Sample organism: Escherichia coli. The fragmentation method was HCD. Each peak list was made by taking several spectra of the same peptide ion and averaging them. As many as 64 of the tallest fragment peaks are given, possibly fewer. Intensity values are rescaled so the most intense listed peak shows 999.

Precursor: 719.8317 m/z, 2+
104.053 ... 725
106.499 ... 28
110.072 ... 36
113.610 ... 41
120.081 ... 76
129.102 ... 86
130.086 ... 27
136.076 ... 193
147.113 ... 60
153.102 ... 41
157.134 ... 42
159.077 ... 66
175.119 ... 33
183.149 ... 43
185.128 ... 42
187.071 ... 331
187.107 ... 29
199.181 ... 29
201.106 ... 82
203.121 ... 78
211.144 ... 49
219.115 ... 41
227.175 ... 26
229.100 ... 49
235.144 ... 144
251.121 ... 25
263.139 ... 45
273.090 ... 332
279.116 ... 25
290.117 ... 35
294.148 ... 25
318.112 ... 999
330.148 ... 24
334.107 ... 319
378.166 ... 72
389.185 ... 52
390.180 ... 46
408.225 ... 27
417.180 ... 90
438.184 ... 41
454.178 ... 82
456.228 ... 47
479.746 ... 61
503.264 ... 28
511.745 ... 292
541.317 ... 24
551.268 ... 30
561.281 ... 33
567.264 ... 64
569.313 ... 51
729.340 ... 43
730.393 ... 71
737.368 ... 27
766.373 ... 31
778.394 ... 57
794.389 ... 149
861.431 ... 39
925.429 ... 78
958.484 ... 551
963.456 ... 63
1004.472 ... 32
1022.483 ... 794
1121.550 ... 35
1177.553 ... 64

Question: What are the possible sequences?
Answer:
- DAMVPMGGLLC(cam)M(ox)K | 0.99

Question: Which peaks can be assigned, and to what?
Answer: 104.053 imm M, 129.102 y1-H2O, 130.086 y1-NH3, 147.113 y1, 159.077 a2, 187.071 b2, 199.181 LL-CO internal, 201.106 PM-CO internal, 227.175 LL internal, 229.100 PM internal, 290.117 a3, 294.148 y2, 318.112 b3, 389.185 y7-NH3++, 390.180 y3-CH4SO, 417.180 b4, 454.178 y3, 456.228 PMGGL internal, 479.746 y9-CH4SO++, 503.264 y4-CH4SO, 511.745 y9++, 561.281 y10++, 567.264 y4, 569.313 PMGGLL internal, 730.393 y7-CH4SO, 737.368 y6, 794.389 y7, 861.431 y8-CH4SO, 925.429 y8, 958.484 y9-CH4SO, 1022.483 y9, 1121.550 y10

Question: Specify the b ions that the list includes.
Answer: b2, b3 and b4.

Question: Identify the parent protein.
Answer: Tryptophanase (tnaA, P0A853), residues 271 to 283.